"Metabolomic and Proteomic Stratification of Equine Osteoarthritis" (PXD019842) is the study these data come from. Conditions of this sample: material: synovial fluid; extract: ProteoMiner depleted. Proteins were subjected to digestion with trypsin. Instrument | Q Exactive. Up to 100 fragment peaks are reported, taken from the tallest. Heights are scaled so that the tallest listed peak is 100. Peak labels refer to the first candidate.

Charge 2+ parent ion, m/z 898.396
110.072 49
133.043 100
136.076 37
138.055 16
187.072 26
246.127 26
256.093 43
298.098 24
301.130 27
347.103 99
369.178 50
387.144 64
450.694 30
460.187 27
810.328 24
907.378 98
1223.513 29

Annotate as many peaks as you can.
133.043 (C(cam) immonium), 347.103 (b3), 907.378 (y7), 387.144 (y3), 110.072 (H immonium), 136.076 (Y immonium), 1223.513 (y10), 460.187 (b4), 301.130 (internal YH), 187.072 (b2), 298.098 (internal HC(+57.02)), 810.328 (y6)

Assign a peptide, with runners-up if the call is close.
GEC(+57.02)LITQSPPYYHC(+57.02)A (99%)